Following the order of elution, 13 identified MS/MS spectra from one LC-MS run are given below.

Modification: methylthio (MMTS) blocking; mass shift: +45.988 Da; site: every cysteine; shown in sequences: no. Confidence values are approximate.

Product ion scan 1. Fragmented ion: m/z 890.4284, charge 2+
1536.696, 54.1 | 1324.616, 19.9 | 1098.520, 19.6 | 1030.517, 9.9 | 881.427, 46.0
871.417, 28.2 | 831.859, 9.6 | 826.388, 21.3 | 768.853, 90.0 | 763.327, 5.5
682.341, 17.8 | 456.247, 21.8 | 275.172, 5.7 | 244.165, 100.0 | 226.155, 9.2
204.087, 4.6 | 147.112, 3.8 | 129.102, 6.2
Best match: KGYSNAEGYKPEPDPK [0.90]
Modifications: none
Marked peaks: 147.112 [y1] | 244.165 [y2] | 456.247 [y4] | 682.341 [y6] | 1030.517 [y9] | 826.388 [y15++] | 1098.520 [b10] | 1324.616 [b12] | 1536.696 [b14] | 768.853 [b14++] | 129.102 [y1-H2O] | 226.155 [y2-H2O] | 881.427 [precursor-H2O++]

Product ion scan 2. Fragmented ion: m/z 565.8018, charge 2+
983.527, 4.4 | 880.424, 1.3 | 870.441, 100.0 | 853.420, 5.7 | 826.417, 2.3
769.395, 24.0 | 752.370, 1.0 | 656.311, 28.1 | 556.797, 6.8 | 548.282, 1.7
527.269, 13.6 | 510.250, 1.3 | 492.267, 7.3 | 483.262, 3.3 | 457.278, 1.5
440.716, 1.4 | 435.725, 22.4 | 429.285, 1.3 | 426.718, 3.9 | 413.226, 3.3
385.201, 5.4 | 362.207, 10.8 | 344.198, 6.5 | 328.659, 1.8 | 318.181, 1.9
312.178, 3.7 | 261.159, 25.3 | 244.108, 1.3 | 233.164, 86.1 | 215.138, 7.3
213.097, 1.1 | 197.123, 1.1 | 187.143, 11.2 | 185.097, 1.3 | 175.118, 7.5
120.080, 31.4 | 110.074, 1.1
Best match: FITLENTHR [0.99]
Modifications: none
Marked peaks: 175.118 [y1] | 312.178 [y2] | 413.226 [y3] | 527.269 [y4] | 656.311 [y5] | 328.659 [y5++] | 769.395 [y6] | 385.201 [y6++] | 870.441 [y7] | 435.725 [y7++] | 983.527 [y8] | 492.267 [y8++] | 261.159 [b2] | 362.207 [b3] | 752.370 [y6-NH3] | 853.420 [y7-NH3] | 426.718 [y7-H2O++] | 483.262 [y8-H2O++] | 344.198 [b3-H2O] | 457.278 [b4-H2O] | 233.164 [a2] | 556.797 [precursor-H2O++] | 187.143 [internal-IT-CO] | 215.138 [internal-IT] | 120.080 [immonium F]

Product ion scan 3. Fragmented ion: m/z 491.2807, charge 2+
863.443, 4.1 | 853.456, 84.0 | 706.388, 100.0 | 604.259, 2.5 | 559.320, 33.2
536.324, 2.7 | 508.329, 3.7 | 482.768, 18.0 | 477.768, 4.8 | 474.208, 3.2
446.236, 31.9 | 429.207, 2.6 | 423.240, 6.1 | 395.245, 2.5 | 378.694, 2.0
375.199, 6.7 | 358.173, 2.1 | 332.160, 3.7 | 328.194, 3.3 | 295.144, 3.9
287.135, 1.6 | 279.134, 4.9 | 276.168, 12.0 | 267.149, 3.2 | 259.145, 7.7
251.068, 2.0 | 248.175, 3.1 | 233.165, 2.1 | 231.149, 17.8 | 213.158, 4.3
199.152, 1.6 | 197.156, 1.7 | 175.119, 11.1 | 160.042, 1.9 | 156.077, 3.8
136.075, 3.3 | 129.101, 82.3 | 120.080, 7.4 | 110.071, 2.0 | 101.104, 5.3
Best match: KFFIAAER [0.99]
Modifications: none
Marked peaks: 175.119 [y1] | 375.199 [y3] | 446.236 [y4] | 559.320 [y5] | 706.388 [y6] | 853.456 [y7] | 276.168 [b2] | 423.240 [b3] | 536.324 [b4] | 287.135 [y2-NH3] | 358.173 [y3-NH3] | 429.207 [y4-NH3] | 259.145 [b2-NH3] | 248.175 [a2] | 395.245 [a3] | 508.329 [a4] | 482.768 [precursor-NH3++] | 267.149 [internal-FF-CO] | 295.144 [internal-FF] | 120.080 [immonium F]

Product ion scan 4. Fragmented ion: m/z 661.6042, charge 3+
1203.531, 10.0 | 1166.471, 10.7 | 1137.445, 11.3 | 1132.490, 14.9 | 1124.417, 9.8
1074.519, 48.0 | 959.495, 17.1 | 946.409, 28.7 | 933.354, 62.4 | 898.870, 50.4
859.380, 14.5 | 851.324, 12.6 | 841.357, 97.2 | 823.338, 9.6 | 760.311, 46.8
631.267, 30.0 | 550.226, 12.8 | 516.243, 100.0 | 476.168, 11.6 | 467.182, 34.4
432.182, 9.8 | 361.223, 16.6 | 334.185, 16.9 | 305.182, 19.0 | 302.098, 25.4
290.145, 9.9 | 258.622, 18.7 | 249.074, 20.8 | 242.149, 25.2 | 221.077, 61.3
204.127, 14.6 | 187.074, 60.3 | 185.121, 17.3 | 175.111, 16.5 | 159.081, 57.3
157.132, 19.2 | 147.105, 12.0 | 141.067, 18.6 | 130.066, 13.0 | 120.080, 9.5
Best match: GEDPEDHAWSVEDPEDR [0.99]
Modifications: none
Marked peaks: 290.145 [y2] | 516.243 [y4] | 258.622 [y4++] | 631.267 [y5] | 760.311 [y6] | 859.380 [y7] | 946.409 [y8] | 1132.490 [y9] | 1203.531 [y10] | 841.357 [y14++] | 898.870 [y15++] | 302.098 [b3] | 1124.417 [b10] | 550.226 [internal-PEDHA]

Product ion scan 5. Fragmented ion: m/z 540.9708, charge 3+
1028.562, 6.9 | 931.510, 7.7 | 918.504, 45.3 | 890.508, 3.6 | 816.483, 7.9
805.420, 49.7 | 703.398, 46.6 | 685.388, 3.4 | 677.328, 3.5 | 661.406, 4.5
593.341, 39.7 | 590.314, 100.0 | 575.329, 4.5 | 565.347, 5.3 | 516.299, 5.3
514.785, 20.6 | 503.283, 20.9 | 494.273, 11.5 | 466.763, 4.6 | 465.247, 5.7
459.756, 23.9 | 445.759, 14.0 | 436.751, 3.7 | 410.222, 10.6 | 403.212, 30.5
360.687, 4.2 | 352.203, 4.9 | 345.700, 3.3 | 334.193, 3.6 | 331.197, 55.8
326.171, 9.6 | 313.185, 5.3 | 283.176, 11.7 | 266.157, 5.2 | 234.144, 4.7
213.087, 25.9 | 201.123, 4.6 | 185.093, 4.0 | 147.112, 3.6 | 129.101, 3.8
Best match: KHEVVPDILSTAPSK [0.99]
Modifications: none
Marked peaks: 147.112 [y1] | 234.144 [y2] | 331.197 [y3] | 503.283 [y5] | 590.314 [y6] | 703.398 [y7] | 352.203 [y7++] | 816.483 [y8] | 931.510 [y9] | 1028.562 [y10] | 514.785 [y10++] | 494.273 [b4] | 593.341 [b5] | 345.700 [b6++] | 805.420 [b7] | 403.212 [b7++] | 918.504 [b8] | 459.756 [b8++] | 516.299 [b9++] | 129.101 [y1-H2O] | 313.185 [y3-H2O] | 685.388 [y7-H2O] | 575.329 [b5-H2O] | 565.347 [a5] | 890.508 [a8] | 185.093 [internal-PS] | 201.123 [internal-LS] | 213.087 [internal-PD] | 326.171 [internal-PDI] | 465.247 [internal-HEVV]

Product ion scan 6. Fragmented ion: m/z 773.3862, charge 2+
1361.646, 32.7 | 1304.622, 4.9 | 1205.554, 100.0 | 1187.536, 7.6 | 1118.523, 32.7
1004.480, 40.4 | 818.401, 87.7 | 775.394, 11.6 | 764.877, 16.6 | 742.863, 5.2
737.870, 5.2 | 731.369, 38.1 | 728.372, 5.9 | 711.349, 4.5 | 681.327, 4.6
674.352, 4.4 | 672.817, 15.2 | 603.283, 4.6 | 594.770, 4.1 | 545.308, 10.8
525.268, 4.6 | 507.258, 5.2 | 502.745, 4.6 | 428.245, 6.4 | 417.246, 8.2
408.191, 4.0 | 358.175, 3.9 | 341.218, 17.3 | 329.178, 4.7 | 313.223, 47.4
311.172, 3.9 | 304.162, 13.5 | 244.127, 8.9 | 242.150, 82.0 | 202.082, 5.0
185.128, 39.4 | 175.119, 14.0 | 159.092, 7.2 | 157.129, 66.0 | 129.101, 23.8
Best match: AIGVSNWSGEQIER [0.99]
Modifications: none
Marked peaks: 175.119 [y1] | 304.162 [y2] | 417.246 [y3] | 545.308 [y4] | 674.352 [y5] | 731.369 [y6] | 818.401 [y7] | 1004.480 [y8] | 502.745 [y8++] | 1118.523 [y9] | 1205.554 [y10] | 603.283 [y10++] | 1304.622 [y11] | 1361.646 [y12] | 681.327 [y12++] | 737.870 [y13++] | 185.128 [b2] | 242.150 [b3] | 341.218 [b4] | 728.372 [b7] | 1187.536 [y10-H2O] | 594.770 [y10-NH3++] | 672.817 [y12-NH3++] | 525.268 [b6-NH3] | 711.349 [b7-NH3] | 313.223 [a4] | 764.877 [precursor-NH3++] | 202.082 [internal-SN] | 244.127 [internal-GVS] | 358.175 [internal-GVSN] | 159.092 [immonium W]

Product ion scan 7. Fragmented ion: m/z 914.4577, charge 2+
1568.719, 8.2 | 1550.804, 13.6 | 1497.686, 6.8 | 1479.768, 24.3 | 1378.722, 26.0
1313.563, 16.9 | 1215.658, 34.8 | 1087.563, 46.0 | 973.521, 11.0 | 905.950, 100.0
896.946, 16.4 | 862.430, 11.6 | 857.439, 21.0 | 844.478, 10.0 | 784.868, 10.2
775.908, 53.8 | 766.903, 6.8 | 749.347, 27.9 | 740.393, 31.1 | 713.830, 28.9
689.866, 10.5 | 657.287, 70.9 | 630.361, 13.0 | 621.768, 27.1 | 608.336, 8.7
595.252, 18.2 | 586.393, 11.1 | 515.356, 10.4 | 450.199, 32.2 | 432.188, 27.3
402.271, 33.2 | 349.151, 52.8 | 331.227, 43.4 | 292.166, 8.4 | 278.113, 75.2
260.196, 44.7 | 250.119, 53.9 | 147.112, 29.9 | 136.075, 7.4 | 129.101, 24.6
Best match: NYATYKNEEEALAALK [0.99]
Modifications: none
Marked peaks: 147.112 [y1] | 260.196 [y2] | 402.271 [y4] | 515.356 [y5] | 586.393 [y6] | 844.478 [y8] | 973.521 [y9] | 1087.563 [y10] | 1215.658 [y11] | 608.336 [y11++] | 1378.722 [y12] | 689.866 [y12++] | 1479.768 [y13] | 740.393 [y13++] | 1550.804 [y14] | 775.908 [y14++] | 857.439 [y15++] | 278.113 [b2] | 349.151 [b3] | 450.199 [b4] | 621.768 [b10++] | 1313.563 [b11] | 657.287 [b11++] | 713.830 [b12++] | 1497.686 [b13] | 749.347 [b13++] | 1568.719 [b14] | 784.868 [b14++] | 129.101 [y1-H2O] | 766.903 [y14-H2O++] | 432.188 [b4-H2O] | 595.252 [b5-H2O] | 250.119 [a2] | 905.950 [precursor-NH3++] | 292.166 [internal-YK] | 136.075 [immonium Y]

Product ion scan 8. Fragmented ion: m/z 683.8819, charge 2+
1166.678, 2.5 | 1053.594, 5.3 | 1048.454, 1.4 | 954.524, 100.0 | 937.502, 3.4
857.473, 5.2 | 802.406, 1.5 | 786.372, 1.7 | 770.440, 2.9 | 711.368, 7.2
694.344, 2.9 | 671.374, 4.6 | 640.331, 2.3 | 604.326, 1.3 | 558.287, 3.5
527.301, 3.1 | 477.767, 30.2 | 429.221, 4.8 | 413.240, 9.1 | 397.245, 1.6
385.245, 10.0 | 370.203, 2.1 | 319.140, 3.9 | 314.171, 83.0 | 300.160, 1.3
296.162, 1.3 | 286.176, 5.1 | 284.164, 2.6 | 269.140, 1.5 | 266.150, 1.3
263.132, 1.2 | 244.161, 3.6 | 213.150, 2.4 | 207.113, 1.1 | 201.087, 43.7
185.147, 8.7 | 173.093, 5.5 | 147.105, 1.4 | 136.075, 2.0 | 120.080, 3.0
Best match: AELVPSVIENAPK [0.99]
Modifications: none
Marked peaks: 558.287 [y5] | 671.374 [y6] | 770.440 [y7] | 857.473 [y8] | 954.524 [y9] | 477.767 [y9++] | 1053.594 [y10] | 527.301 [y10++] | 1166.678 [y11] | 201.087 [b2] | 314.171 [b3] | 413.240 [b4] | 937.502 [y9-NH3] | 296.162 [b3-H2O] | 173.093 [a2] | 286.176 [a3] | 385.245 [a4] | 397.245 [internal-LVPS] | 640.331 [internal-PSVIEN]

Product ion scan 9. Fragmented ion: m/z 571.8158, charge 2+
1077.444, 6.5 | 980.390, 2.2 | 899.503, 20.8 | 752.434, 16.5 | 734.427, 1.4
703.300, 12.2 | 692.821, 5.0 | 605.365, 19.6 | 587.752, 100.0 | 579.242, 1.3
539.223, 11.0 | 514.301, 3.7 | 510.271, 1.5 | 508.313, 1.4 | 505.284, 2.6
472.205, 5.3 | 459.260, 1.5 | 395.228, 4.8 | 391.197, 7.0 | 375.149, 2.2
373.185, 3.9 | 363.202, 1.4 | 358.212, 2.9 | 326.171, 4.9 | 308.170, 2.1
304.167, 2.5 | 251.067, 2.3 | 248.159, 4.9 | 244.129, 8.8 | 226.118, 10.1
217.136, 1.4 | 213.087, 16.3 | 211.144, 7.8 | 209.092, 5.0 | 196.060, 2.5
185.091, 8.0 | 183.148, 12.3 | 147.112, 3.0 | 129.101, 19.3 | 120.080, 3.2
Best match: DKFFPLFTK [0.99]
Modifications: none
Marked peaks: 147.112 [y1] | 248.159 [y2] | 395.228 [y3] | 508.313 [y4] | 605.365 [y5] | 752.434 [y6] | 899.503 [y7] | 514.301 [y8++] | 244.129 [b2] | 391.197 [b3] | 129.101 [y1-H2O] | 734.427 [y6-H2O] | 226.118 [b2-H2O] | 373.185 [b3-H2O] | 363.202 [a3] | 358.212 [internal-FPL] | 459.260 [internal-PLFT] | 120.080 [immonium F]

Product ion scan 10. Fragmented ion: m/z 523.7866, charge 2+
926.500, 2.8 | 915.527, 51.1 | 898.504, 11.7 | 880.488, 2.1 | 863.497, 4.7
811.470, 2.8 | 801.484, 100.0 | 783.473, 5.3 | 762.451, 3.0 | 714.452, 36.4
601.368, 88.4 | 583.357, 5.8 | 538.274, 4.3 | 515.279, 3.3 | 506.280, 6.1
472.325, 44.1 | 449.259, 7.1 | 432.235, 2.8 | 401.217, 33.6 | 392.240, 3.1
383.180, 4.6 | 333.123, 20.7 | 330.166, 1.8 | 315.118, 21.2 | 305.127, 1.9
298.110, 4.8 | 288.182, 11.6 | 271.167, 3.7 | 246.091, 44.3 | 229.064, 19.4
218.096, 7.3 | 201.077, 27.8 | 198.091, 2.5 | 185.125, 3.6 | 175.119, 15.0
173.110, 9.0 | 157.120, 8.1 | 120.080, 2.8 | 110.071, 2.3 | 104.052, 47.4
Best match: MNSLEALLR [0.99]
Modifications: none
Marked peaks: 175.119 [y1] | 472.325 [y4] | 601.368 [y5] | 714.452 [y6] | 801.484 [y7] | 915.527 [y8] | 246.091 [b2] | 333.123 [b3] | 583.357 [y5-H2O] | 783.473 [y7-H2O] | 392.240 [y7-H2O++] | 898.504 [y8-NH3] | 449.259 [y8-H2O++] | 229.064 [b2-NH3] | 218.096 [a2] | 305.127 [a3] | 515.279 [precursor-NH3++] | 330.166 [internal-SLE] | 104.052 [immonium M]

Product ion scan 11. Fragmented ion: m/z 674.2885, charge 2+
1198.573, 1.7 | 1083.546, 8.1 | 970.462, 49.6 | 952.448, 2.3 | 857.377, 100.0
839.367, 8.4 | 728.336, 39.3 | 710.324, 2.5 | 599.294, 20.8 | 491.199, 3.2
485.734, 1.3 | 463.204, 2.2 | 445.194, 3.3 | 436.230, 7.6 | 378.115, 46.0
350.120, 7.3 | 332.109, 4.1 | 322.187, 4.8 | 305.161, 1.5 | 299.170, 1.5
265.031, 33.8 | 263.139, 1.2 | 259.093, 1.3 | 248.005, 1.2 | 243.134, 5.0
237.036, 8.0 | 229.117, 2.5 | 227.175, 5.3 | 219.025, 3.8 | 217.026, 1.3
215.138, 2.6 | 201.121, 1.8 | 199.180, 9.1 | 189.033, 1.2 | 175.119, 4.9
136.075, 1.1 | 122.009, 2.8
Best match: CDLLEEYNFR [0.99]
Modifications: only the fixed ones
Marked peaks: 175.119 [y1] | 322.187 [y2] | 436.230 [y3] | 599.294 [y4] | 728.336 [y5] | 857.377 [y6] | 970.462 [y7] | 485.734 [y7++] | 1083.546 [y8] | 1198.573 [y9] | 265.031 [b2] | 378.115 [b3] | 491.199 [b4] | 305.161 [y2-NH3] | 710.324 [y5-H2O] | 839.367 [y6-H2O] | 952.448 [y7-H2O] | 122.009 [a1] | 237.036 [a2] | 350.120 [a3] | 463.204 [a4] | 199.180 [internal-LL-CO] | 215.138 [internal-LE-CO] | 227.175 [internal-LL] | 229.117 [internal-DL] | 243.134 [internal-LE] | 259.093 [internal-EE] | 136.075 [immonium Y]

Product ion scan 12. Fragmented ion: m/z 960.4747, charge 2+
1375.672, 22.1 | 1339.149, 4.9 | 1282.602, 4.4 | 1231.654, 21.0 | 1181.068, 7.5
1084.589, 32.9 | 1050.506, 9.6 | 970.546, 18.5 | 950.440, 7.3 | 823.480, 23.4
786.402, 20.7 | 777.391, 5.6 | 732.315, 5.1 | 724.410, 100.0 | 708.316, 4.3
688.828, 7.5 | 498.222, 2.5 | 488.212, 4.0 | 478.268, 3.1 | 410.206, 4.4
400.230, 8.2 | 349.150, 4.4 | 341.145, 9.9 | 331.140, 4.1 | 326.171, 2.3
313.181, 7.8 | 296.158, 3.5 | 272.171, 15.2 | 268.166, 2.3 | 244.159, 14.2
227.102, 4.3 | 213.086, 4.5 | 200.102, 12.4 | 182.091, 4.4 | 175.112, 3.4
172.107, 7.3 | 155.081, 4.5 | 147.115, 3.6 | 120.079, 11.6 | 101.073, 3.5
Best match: FSNPENFNFVPNLQPR [0.99]
Modifications: none
Marked peaks: 272.171 [y2] | 400.230 [y3] | 724.410 [y6] | 823.480 [y7] | 970.546 [y8] | 1084.589 [y9] | 1231.654 [y10] | 786.402 [y13++] | 349.150 [b3] | 777.391 [y13-H2O++] | 331.140 [b3-H2O] | 227.102 [internal-PE] | 341.145 [internal-NPE] | 488.212 [internal-PENF] | 120.079 [immonium F]

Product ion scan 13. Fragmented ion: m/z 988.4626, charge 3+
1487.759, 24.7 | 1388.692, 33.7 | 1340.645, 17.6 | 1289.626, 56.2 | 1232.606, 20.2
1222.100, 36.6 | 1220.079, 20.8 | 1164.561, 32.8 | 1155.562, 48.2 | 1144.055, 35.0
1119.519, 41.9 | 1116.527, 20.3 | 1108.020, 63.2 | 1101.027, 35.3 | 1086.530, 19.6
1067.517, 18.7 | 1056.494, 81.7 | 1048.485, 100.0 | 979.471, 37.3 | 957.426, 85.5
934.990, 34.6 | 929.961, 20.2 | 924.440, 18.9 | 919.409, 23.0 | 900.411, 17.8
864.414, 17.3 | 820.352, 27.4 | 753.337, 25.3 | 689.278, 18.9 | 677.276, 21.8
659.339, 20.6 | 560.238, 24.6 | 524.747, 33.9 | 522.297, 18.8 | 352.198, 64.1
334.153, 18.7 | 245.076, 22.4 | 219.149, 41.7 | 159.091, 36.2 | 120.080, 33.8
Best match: EDFEGVDTSDPNAVVVGLAPSEFHFER [0.90]
Modifications: none
Marked peaks: 1048.485 [y8] | 524.747 [y8++] | 1119.519 [y9] | 1232.606 [y10] | 1289.626 [y11] | 1388.692 [y12] | 1487.759 [y13] | 934.990 [y17++] | 1086.530 [y20++] | 1144.055 [y21++] | 1222.100 [y23++] | 245.076 [b2] | 677.276 [b6] | 120.080 [immonium F]

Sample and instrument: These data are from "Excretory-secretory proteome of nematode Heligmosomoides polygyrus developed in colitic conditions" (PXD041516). The biological source of the sample is Heligmosomoides polygyrus bakeri. Recorded for this sample: material: excretory-secretory products; time: L4 stage (6 days post infection). The peptides result from digestion with trypsin. Spectra from LTQ Orbitrap Elite.